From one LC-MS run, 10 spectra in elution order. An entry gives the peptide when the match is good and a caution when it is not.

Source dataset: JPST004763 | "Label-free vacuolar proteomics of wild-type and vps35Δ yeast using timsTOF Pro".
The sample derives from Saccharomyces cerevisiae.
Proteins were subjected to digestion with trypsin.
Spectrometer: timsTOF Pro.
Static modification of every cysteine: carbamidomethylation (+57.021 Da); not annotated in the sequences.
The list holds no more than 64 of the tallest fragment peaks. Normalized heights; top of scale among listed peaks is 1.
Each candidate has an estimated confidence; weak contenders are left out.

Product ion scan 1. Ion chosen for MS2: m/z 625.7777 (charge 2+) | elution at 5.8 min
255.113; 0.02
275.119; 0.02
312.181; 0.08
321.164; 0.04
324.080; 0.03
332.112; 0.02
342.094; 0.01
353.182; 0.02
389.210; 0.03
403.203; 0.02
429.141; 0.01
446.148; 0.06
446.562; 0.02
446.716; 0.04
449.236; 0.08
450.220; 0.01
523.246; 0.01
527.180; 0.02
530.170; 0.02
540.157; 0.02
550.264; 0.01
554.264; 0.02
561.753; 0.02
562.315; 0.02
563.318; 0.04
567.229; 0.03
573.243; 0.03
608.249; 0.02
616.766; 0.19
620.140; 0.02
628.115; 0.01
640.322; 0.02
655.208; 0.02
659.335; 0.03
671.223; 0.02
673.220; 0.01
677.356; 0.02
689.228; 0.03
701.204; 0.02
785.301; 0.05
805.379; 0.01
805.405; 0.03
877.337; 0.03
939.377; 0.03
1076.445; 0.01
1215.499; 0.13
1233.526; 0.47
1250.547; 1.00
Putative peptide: no reliable match
Precursor neutral mass: 1249.541 Da

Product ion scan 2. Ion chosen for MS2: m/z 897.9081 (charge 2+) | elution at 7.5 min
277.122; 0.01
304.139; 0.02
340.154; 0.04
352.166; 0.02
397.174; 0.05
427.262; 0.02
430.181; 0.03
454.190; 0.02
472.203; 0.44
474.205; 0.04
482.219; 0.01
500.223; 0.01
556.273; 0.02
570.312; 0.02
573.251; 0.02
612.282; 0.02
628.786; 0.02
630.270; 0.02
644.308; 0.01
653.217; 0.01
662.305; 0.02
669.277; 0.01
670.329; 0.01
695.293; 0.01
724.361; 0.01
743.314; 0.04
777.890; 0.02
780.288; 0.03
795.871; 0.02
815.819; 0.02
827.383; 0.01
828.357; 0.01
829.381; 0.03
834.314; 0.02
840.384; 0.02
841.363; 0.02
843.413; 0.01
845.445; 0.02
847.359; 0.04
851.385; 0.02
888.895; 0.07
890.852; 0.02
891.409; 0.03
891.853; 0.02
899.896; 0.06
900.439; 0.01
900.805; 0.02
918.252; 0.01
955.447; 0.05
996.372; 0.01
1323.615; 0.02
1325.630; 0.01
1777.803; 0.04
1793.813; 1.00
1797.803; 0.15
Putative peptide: no peptide assigned
Precursor neutral mass: 1793.802 Da

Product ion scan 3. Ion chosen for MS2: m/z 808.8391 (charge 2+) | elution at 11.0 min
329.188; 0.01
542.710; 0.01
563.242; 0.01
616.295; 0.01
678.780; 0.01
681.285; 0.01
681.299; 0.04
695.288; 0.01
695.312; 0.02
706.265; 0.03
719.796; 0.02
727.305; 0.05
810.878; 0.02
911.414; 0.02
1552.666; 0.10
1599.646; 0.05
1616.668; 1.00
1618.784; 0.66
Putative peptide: YPSNEDMVM[+15.9949]CQVK (0.85)
Precursor error: -2.7 ppm | Share of listed intensity explained: 55% | Species: Saccharomyces cerevisiae | Precursor neutral mass: 1615.664 Da
Interpreted peaks: 681.30 = y5; 911.41 = y7; 678.78 = y11(2+); 727.31 = y12(2+); 706.27 = b6; 1616.67 = parent

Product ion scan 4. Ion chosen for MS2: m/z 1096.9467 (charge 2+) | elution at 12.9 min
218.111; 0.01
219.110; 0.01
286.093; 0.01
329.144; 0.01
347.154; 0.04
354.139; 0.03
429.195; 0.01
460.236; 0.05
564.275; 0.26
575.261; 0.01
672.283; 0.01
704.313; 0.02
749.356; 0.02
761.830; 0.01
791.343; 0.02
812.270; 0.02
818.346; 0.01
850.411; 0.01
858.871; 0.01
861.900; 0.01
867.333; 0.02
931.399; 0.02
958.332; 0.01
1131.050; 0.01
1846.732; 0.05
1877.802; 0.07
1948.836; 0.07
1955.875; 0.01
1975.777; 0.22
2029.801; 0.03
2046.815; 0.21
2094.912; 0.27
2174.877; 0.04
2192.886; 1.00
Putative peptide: unidentified
Precursor neutral mass: 2191.879 Da

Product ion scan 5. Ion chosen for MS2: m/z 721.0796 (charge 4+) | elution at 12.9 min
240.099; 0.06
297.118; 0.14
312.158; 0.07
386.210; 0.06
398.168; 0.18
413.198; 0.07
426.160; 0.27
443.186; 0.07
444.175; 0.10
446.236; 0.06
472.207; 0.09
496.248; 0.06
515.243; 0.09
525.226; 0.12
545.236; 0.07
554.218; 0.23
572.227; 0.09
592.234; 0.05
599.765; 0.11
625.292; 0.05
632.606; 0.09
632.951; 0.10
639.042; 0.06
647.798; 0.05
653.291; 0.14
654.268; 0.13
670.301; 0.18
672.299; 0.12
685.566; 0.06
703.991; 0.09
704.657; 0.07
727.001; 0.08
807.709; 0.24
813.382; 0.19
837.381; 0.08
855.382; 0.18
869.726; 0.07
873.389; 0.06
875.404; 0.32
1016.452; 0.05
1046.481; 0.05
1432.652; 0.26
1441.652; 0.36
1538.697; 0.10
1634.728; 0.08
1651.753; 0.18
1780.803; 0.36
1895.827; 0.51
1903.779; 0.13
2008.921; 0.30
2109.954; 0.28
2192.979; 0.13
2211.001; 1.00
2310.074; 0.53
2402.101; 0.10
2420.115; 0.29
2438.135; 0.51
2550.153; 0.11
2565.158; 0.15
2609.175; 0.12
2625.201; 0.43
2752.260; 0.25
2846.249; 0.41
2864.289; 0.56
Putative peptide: EQGEQVTTIDENISHLHDNM[+15.9949]QNANK (0.99)
Precursor error: -1.8 ppm | Share of listed intensity explained: 60% | Species: Saccharomyces cerevisiae | Precursor neutral mass: 2880.289 Da
Interpreted peaks: 446.24 = y4; 1651.75 = y14; 1780.80 = y15; 1895.83 = y16; 632.61 = y16(3+); 2008.92 = y17; 670.30 = y17(3+); 2109.95 = y18; 703.99 = y18(3+); 2211.00 = y19; 2310.07 = y20; 2438.14 = y21; 813.38 = y21(3+); 875.40 = y23(3+); 2752.26 = y24; 444.18 = b4; 572.23 = b5; 873.39 = b8; 1634.73 = y14-NH3; 1046.48 = y18-H2O(2+); 2192.98 = y19-H2O; 2420.12 = y21-H2O; 240.10 = b2-H2O; 297.12 = b3-H2O; 426.16 = b4-H2O; 554.22 = b5-H2O; 653.29 = b6-H2O; 654.27 = b6-NH3; 855.38 = b8-H2O; 443.19 = internal-QGEQ; 472.21 = internal-IDEN

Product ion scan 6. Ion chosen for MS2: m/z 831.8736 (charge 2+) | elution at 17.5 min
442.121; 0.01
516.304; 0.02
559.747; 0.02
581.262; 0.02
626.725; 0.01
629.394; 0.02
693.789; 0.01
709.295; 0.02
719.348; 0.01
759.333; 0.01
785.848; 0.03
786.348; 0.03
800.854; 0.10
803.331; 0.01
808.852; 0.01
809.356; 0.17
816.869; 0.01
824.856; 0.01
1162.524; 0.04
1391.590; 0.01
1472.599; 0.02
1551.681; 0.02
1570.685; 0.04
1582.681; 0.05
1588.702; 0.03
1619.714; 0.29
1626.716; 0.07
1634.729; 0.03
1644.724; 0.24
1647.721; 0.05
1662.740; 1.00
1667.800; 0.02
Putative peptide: unidentified
Precursor neutral mass: 1661.733 Da

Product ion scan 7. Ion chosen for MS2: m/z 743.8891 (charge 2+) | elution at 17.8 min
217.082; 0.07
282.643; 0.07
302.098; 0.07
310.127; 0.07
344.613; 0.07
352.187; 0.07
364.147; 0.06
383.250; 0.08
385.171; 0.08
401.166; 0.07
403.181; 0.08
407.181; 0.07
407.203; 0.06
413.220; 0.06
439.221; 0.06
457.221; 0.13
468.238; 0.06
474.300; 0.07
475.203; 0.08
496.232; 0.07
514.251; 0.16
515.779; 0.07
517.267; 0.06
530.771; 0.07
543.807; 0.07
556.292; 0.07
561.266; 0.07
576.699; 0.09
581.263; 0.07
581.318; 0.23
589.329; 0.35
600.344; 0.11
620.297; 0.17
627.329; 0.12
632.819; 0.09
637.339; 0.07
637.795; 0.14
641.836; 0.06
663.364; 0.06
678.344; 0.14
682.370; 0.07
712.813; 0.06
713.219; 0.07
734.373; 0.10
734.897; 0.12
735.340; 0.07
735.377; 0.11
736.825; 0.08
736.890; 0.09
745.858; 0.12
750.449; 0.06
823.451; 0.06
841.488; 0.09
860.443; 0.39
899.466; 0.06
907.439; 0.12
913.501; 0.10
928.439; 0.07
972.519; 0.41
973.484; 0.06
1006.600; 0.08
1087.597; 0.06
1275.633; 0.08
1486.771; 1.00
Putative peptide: no reliable match
Precursor neutral mass: 1485.764 Da

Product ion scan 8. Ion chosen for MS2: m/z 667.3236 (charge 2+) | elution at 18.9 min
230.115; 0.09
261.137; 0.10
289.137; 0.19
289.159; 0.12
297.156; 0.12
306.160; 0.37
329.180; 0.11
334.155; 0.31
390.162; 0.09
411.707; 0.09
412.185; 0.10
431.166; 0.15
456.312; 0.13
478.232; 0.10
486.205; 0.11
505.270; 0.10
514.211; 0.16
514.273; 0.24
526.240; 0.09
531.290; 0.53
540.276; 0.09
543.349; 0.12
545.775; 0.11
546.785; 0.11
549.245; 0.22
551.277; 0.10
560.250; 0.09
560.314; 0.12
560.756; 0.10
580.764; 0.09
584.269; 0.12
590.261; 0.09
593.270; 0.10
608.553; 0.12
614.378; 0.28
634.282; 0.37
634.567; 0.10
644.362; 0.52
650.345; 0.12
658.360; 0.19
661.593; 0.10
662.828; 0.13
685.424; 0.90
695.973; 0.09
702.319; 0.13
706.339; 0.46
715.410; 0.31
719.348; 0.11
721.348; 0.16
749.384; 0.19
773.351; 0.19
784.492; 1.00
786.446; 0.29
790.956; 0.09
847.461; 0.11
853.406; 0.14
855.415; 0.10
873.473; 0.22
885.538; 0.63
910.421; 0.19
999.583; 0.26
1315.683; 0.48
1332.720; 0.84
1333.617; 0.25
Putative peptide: no confident match
Precursor neutral mass: 1332.633 Da
Part of the spectrum fits: KSEDFVFGESSAALLENR (3+, m/z 667.00): 289.16 = y2; 531.29 = y4; 706.34 = b6; 715.41 = y6; 786.45 = y7; 853.41 = b7; 873.47 = y8

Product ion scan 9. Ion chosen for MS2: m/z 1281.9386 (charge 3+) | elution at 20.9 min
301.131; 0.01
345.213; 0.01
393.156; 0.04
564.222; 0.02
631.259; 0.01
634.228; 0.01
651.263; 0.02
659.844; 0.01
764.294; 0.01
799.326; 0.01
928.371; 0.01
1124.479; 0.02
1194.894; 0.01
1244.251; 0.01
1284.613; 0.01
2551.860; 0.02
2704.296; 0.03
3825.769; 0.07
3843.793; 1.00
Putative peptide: NFMGNSFETISSTGSNAAIIHYSPPVENSSMIDPTK (0.60)
Precursor neutral mass: 3842.794 Da
Interpreted peaks: 345.21 = y3; 1194.89 = y34(3+); 393.16 = b3; 564.22 = b5; 651.26 = b6; 634.23 = b6-NH3; 1124.48 = b10-NH3; 3843.79 = parent

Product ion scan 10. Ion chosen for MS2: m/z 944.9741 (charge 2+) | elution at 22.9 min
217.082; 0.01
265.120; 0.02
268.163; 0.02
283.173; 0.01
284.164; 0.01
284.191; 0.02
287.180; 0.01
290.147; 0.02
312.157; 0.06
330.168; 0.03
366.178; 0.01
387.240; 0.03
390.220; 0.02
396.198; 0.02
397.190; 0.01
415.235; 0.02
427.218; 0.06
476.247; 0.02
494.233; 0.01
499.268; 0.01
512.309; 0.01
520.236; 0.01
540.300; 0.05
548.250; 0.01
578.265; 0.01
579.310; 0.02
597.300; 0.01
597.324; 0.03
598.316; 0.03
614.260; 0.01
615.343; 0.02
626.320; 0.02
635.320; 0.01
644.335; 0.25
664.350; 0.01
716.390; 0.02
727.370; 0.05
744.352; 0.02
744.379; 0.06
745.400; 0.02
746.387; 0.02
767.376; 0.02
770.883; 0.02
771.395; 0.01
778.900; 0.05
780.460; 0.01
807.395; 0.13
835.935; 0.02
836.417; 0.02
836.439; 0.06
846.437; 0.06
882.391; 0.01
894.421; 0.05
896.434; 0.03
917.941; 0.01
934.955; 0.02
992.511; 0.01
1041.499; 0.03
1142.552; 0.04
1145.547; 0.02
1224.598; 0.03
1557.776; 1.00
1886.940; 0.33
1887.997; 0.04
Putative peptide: unidentified
Precursor neutral mass: 1887.934 Da